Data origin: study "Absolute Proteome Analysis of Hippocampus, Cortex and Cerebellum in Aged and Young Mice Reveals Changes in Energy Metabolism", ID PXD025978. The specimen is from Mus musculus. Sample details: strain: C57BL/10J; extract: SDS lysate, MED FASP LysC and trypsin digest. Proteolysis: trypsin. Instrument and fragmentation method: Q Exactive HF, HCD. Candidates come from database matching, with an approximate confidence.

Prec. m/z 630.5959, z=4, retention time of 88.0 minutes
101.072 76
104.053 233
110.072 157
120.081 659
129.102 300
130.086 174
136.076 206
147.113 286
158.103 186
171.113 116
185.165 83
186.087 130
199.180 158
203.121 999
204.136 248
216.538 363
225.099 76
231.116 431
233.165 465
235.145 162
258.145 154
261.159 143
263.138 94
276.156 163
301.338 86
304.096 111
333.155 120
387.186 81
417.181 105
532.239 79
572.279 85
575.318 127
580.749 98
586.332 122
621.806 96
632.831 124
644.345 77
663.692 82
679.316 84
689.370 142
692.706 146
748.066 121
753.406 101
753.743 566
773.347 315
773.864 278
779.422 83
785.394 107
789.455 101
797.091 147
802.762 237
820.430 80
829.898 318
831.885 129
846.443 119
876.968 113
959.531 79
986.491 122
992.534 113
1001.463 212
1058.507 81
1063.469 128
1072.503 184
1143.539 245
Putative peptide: LFTIRGTPQQIDYARQLIEEK
Posterior probability: 90%
Lower-ranked matches: none
Modifications: none
Monoisotopic mass: 2518.3544 Da
Error: +0.0 ppm
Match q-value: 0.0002
Marked peaks:
ion	m/z
y1+	147.11
y2+	276.16
y9++	575.32
y10++	632.83
y11++	689.37
y12++	753.41
y19+++	753.74
y20+++	802.76
b2+	261.16
b7+	789.46
y1-H2O+	129.10
y1-NH3+	130.09
y2-H2O+	258.15
y3-H2O+	387.19
b17-H2O++	992.53
a2+	233.17
immonium Q	101.07
immonium F	120.08
immonium Y	136.08
Looks chimeric with: MVIGMDVAASEFYRDGK (3+, m/z 630.30): y2+ 204.14, b2+ 231.12, y6+ 785.39, y8+ 1001.46, y9+ 1072.50, y10+ 1143.54